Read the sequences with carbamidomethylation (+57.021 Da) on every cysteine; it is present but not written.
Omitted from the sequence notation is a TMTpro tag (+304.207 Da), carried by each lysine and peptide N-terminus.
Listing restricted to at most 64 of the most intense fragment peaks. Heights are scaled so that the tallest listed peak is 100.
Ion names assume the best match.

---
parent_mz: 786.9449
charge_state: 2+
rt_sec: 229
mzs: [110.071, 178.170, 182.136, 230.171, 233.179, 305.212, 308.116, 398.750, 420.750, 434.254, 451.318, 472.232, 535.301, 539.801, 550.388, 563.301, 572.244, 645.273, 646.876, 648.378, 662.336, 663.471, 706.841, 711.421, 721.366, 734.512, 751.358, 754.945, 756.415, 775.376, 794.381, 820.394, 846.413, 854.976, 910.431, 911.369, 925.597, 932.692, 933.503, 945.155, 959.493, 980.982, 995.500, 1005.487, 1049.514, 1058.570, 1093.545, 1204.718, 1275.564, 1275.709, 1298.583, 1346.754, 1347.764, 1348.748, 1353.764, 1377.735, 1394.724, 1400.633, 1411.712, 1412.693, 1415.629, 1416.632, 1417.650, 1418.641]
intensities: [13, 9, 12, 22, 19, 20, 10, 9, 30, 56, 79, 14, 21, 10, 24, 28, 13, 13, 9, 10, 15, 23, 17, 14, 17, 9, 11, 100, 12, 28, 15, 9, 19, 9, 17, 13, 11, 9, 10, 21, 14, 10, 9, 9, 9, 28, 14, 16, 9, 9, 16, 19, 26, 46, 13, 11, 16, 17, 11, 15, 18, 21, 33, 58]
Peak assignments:
- 451.318: y1
- 550.388: y2
- 663.471: y3
- 734.512: y4
- 434.254: b1
- 563.301: b2
- 910.431: b5
- 775.376: b4-CH4SO
- 846.413: b5-CH4SO
- 959.493: b6-CH4SO
- 1005.487: b6-H2O
- 1058.570: b7-CH4SO
- 535.301: a2
- 754.945: prec-CH4SO(2+)
- 305.212: cleaved tag
Candidate sequences:
1) EEM(ox)EALVK (confidence 99%)
PTMs: oxidation on M3 | Calculated monoisotopic mass: 1571.8726 Da | Explained intensity: 38% | Backbone bonds with an ion: 6 of 7 | Neutral mass: 1571.875 Da | Termini: one end was not made by the enzyme

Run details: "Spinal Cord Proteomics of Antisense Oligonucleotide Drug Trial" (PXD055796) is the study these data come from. Taxonomy: Homo sapiens. Conditions of this sample: run type: fraction series; material: spinal cord tissue; extract: high-pH reversed-phase peptide fraction; fraction: 62. The digesting enzyme was trypsin. MS/MS on Orbitrap Astral, fragmentation by HCD.